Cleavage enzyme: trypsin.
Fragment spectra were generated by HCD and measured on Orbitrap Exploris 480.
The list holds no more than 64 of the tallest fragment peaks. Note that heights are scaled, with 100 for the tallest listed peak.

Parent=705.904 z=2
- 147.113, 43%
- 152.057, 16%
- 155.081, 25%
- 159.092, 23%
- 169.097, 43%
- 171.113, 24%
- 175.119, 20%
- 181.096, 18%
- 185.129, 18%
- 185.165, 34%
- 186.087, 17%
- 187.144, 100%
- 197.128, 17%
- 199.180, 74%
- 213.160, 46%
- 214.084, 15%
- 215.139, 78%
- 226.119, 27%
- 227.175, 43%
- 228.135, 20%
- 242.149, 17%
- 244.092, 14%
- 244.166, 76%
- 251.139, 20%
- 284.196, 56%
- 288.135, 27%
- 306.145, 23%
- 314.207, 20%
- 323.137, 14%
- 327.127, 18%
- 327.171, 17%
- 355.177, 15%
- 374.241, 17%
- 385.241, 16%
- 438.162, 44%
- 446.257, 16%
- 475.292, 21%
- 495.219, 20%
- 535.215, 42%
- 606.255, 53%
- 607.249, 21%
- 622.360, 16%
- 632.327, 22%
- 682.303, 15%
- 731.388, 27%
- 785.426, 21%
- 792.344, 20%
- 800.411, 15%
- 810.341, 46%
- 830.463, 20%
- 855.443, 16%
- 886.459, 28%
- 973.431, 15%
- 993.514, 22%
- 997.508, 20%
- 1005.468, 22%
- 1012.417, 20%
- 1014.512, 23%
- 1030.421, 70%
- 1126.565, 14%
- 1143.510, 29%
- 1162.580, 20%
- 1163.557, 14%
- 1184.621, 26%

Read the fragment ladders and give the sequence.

The neutral mass of the precursor (m/z 705.904, 2+) is 1409.793 Da.

Start at 19.018 (water plus a proton) and follow the y series from the C-terminus:
y1 147.113: +128.095 = K
y(n) 374.241: +227.128 = a gap (could be A + R, or L/I + N, or Q + V, in either order)
y(n) 475.292: +101.051 = T
y(n) 622.360: +147.068 = F
y(n) 785.426: +163.066 = Y
y(n) 886.459: +101.033 = T
y(n) 1014.512: +128.053 = Q
y(n) 1184.621: +170.109 = a gap (could be A + V, or G + L/I, in either order)
From the end of the y ladder to the whole peptide (MH+): 226.18 = a mass that would fit L/I + L/I

b-ion ladder, read starting at the N-terminus, from a single proton (1.007):
b2 227.175: +226.168 = a mass that would fit L/I + L/I
b3 284.196: +57.021 = G

Given the precursor mass, the b ion at 284.196 and the y ion at 1014.512 break bonds that are 113.10 apart: L/I

Result: [gap 226.168]GLQTYFT[gap 227.128]K, incomplete where a mass is shown. L is written for L/I.

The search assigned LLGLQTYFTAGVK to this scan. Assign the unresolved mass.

- LL: calculated 226.168, observed 226.168
- AGV: calculated 227.127, observed 227.128
Whole peptide: calculated 1409.792 Da, measured 1409.793.

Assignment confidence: near certain
Fragment matches: y1 (147.11), a2 (199.18), b2 (227.18), internal-AGV (228.14), b3 (284.20), y4 (374.24), y5 (475.29), y6 (622.36), y7 (785.43), y8 (886.46), y9-NH3 (997.51), y9 (1014.51), y11 (1184.62)